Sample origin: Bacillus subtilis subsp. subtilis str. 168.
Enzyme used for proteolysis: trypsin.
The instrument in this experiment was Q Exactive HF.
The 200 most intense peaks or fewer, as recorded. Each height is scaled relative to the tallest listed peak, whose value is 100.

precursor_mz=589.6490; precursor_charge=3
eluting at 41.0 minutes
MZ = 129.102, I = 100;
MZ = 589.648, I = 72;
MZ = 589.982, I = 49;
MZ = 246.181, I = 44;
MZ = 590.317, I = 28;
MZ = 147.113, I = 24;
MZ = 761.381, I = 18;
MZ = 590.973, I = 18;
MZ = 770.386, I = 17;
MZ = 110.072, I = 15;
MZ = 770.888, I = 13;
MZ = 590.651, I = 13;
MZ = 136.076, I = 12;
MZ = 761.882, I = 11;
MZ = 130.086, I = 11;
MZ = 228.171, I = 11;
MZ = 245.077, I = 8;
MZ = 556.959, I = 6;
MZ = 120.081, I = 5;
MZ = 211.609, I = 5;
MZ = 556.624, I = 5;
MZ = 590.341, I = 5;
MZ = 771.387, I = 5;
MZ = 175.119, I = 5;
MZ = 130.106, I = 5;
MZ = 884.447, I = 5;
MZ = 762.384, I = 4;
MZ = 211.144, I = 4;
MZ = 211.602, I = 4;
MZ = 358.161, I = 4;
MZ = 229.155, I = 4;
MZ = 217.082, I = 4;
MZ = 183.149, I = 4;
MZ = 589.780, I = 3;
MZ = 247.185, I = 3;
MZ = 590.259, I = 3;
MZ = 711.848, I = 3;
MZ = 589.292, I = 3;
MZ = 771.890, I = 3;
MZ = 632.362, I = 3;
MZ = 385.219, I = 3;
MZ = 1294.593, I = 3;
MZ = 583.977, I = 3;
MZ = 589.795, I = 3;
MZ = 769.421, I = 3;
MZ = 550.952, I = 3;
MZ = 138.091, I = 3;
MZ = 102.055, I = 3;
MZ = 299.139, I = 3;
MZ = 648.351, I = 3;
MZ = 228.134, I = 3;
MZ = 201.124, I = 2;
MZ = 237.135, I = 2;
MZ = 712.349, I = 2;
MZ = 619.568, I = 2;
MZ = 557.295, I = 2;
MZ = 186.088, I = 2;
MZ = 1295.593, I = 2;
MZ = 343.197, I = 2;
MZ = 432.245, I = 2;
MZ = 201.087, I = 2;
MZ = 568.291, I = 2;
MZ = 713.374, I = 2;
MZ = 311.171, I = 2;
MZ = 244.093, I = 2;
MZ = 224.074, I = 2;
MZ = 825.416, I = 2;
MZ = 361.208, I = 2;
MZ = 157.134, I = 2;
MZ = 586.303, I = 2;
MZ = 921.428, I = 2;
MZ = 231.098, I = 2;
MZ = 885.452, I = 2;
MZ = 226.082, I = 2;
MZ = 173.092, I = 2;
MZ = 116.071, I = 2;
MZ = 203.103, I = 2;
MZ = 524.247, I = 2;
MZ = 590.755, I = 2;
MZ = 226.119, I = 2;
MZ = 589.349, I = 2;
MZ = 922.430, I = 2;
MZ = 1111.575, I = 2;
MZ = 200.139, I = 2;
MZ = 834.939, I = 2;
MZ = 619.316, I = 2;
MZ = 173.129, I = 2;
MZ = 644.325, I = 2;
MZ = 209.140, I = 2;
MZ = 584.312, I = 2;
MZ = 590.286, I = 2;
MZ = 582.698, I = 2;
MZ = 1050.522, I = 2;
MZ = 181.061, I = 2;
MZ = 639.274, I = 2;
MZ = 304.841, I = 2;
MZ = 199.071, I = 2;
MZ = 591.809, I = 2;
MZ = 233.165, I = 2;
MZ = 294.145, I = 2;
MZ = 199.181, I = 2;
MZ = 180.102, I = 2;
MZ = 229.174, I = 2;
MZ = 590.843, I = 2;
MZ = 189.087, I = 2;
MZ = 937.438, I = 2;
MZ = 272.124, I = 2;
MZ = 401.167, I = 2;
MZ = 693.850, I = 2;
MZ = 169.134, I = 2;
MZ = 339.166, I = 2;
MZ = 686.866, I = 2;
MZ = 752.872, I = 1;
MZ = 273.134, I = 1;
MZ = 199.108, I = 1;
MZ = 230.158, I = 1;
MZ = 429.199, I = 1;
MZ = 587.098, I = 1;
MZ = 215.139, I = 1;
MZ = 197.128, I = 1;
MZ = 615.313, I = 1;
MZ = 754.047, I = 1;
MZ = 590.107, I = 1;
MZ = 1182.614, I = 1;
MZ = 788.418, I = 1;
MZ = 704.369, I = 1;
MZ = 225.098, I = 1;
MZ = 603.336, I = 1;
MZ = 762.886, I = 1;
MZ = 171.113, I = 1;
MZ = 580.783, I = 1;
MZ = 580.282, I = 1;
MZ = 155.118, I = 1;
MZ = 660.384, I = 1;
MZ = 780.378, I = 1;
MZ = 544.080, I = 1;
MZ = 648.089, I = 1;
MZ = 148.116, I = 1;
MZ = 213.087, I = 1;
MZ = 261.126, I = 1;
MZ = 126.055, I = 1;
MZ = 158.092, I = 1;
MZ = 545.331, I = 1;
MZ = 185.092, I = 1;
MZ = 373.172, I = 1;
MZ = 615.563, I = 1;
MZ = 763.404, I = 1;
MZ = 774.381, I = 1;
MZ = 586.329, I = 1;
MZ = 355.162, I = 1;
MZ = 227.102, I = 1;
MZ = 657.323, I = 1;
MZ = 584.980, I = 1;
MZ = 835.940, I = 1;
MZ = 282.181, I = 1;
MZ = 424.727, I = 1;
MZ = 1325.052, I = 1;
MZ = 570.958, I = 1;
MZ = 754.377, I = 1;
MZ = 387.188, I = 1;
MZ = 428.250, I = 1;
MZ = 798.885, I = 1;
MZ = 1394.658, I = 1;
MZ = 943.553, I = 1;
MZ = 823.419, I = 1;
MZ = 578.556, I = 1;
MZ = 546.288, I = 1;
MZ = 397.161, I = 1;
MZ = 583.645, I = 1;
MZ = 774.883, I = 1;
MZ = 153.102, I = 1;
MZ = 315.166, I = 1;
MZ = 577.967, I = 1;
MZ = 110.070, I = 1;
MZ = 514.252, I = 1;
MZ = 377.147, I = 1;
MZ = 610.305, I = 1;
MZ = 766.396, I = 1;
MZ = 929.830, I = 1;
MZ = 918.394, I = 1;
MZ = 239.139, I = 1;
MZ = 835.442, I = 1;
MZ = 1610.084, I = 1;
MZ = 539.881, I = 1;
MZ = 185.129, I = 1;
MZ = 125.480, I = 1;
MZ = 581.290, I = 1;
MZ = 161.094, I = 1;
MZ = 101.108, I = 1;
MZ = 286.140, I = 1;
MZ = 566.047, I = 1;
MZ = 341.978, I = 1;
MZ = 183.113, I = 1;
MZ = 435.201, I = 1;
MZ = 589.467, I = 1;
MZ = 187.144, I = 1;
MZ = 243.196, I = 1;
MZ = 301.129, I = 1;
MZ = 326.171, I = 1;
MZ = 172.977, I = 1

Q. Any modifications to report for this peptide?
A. No, there is none to report.

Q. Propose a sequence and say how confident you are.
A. VKDELANIDHSIADVK, 0.99

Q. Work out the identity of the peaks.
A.
y1: 147.113
y2: 246.181
y3: 361.208
y4: 432.245
y5: 545.331
y6: 632.362
y7: 769.421
y8: 884.447
y10: 1111.575
y11: 1182.614
y11++: 591.809
y12++: 648.351
y14++: 770.386
y15+++: 556.624
b2: 228.171
b3: 343.197
b10++: 568.291
b14++: 761.381
y1-H2O: 129.102
y1-NH3: 130.086
y2-NH3: 229.155
b2-NH3: 211.144
b3-NH3: 326.171
b14-NH3++: 752.872
parent-H2O+++: 583.645
parent-NH3+++: 583.977
parent+++: 589.648
int(ADV): 286.140
int(KDE-H2O): 355.162
int(DEL): 358.161
int(KDE): 373.172
int(SIAD): 387.188
int(DELA): 429.199
imm. K: 101.108
imm. E: 102.055
imm. H: 110.072
y1-H2O M+1: 130.106
y1 M+1: 148.116
b2 M+1: 229.174
y2-NH3 M+1: 230.158
y2 M+1: 247.185
y15+++ M+1: 556.959
y15+++ M+2: 557.295
parent-NH3+++ M+1: 584.312
parent+++ M+1: 589.982
b14++ M+1: 761.882
b14++ M+2: 762.384
b14++ M+3: 762.886
y14++ M+1: 770.888
y14++ M+2: 771.387
y14++ M+3: 771.890
y8 M+1: 885.452